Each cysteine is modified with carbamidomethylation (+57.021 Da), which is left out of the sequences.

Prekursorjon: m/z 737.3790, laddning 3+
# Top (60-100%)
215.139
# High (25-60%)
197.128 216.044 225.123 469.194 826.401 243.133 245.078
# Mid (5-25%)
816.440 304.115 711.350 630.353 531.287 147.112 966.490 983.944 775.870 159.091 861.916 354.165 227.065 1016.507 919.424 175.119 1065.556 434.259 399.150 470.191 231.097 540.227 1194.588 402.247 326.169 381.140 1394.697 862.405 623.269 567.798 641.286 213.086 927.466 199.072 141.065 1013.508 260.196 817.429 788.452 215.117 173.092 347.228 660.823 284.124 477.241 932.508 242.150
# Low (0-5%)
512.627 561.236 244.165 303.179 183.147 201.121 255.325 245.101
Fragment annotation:
ion	m/z
y1 +R	175.119
y2 +Q	303.179
y3 +V	402.247
y4 +E	531.287
y5 +V	630.353
y6 +W	816.440
y8 +AE	1016.507
b2 +LQ	242.150
b9	966.490
b10 +V	1065.556
b11 +E	1194.588
b13 +AE	1394.697
y7-H2O	927.466
b2-NH3	225.123
int. PAEGD	470.191
imm W	159.091
Matches:
#1 LQVRPAEGDVEAEWVEVQR - 99%
PTMs: none
Formula: C96H152N28O32
Theoretical neutral mass: 2209.1127 Da
Precursor mass error: +1.1 ppm
Matched intensity: 24%
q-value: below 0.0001
Residues whose order the peaks leave open: L1-Q2, V3-D9, A12-E13

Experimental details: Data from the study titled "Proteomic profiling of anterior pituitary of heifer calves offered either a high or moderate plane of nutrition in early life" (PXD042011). The specimen is from Bos taurus. Experimental condition: material: anterior pituitary; time: 21 weeks of age. Digestion enzyme: trypsin. Run on Q Exactive HF, fragmented with HCD.